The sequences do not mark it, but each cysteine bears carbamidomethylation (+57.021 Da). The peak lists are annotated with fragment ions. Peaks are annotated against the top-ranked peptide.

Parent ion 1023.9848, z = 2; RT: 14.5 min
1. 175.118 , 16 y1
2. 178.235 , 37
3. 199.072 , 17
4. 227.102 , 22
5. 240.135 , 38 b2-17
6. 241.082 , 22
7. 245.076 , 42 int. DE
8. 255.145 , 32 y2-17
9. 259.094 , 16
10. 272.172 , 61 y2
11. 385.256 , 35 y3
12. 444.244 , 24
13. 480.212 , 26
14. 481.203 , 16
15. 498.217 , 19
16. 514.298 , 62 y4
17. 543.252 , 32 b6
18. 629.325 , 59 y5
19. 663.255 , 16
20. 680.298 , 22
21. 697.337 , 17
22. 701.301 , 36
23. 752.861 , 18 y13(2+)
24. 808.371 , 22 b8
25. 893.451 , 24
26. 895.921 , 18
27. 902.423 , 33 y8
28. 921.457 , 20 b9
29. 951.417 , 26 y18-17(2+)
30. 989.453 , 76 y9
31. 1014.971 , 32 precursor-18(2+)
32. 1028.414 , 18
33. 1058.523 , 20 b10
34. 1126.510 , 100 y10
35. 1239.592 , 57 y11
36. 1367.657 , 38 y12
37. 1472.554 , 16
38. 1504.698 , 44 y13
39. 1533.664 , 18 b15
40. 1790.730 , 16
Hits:
- KQGGGDHQIHSASDDEIPR (very strong)
PTMs: none
Precursor error: +1.7 ppm
Bond coverage: 11 of 18
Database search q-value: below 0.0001
Precursor neutral mass: 2045.955 Da

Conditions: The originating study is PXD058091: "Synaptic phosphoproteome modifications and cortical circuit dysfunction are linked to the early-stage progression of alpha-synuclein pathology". The sample material stems from Mus musculus. The sample: strain: C57; material: sensorimotor cortex homogenate; treatment: alpha-synuclein preformed fibrils; time: 3 months post-injection; extract: phosphopeptide enrichment (PolyMAC). Protease: trypsin. Acquisition: HCD on Orbitrap Fusion Lumos.